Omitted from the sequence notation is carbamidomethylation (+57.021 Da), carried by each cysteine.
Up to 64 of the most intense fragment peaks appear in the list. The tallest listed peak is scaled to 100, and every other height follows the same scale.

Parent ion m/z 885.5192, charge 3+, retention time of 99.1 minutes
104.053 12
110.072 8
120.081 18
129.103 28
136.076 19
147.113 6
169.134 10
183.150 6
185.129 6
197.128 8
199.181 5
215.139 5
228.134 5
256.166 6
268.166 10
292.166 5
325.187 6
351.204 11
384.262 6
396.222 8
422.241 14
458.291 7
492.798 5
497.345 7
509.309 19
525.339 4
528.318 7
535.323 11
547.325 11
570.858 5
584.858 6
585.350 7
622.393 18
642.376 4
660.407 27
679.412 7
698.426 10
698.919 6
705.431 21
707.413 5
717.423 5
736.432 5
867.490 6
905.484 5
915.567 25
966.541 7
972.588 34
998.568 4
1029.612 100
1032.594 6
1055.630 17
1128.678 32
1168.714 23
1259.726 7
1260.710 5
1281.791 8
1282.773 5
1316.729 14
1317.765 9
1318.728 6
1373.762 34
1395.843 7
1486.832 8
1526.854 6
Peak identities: 147.113: y(1) +K; 351.204: y(3) +GF; 422.241: y(4) +A; 535.323: y(5) +L; 268.166: y(5)^2; 705.431: y(7) +GL; 915.567: y(9) +PI; 458.291: y(9)^2; 972.588: y(10) +G; 1029.612: y(11) +G; 1128.678: y(12) +V; 1259.726: y(13) +M; 1316.729: y(14) +G; 1373.762: y(15) +G; 1486.832: y(16) +I; 292.166: b(2) +YK; 547.325: b(5) +LAA; 660.407: b(6) +L; 492.798: b(10)^2; 1055.630: b(11) +A; 528.318: b(11)^2; 1168.714: b(12) +L; 584.858: b(12)^2; 1281.791: b(13) +I; 1395.843: b(15) +GG; 698.426: b(15)^2; 129.103: y(1)-H2O; 169.134: internal PV-CO; 185.129: internal LA; 197.128: internal PV; 228.134: internal VAG; 256.166: internal LAA; 325.187: internal PVAG; 384.262: internal KLAA; 396.222: internal PVAGA; 509.309: internal PVAGAL; 104.053: imm. M; 120.081: imm. F; 136.076: imm. Y
Putative peptide: YKLAALPVAGALIGGMVGGPIGLLAGFK
Conf.: 0.99
Modifications: none; Elemental formula: C126H208N30O30S; Mass error: -1.3 ppm; Matched intensity: 80%; Bonds covered: 18 of 27; Order not shown by the fragments: Y1-K2, L3-A5, P7-G10, P20-I21, G22-L23, G26-F27

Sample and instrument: Sample from Homo sapiens. Recorded for this sample: extract: K-GG peptide immunoprecipitation; treatment: none. enzyme=trypsin. The fragmentation method was HCD.